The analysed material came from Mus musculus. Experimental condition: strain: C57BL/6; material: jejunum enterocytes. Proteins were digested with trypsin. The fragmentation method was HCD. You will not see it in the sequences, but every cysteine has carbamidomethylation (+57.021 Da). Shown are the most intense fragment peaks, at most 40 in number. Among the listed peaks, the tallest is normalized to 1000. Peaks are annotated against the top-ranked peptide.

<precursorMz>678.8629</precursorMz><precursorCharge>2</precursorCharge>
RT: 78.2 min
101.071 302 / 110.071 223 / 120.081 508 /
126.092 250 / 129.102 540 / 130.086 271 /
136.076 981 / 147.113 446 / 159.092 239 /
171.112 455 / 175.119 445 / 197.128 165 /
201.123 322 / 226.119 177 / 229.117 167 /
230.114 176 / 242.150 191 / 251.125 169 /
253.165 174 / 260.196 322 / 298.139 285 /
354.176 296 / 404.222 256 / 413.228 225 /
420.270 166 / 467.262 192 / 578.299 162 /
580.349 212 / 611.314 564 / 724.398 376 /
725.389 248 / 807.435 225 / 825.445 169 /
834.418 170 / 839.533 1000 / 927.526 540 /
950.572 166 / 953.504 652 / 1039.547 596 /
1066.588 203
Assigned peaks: 120.081 = imm(F); 129.102 = y1-H2O; 130.086 = y1-NH3; 136.076 = imm(Y); 147.113 = y1; 171.112 = b1; 260.196 = y2; 578.299 = int PFGYI; 1039.547 = y9
Shortlist:
1) (ac)-KFPFGYISDLK	25%
2) K(ac)FPFGYISDLK	10%
These differ only in where the modification sits.
Precursor neutral mass: 1355.711 Da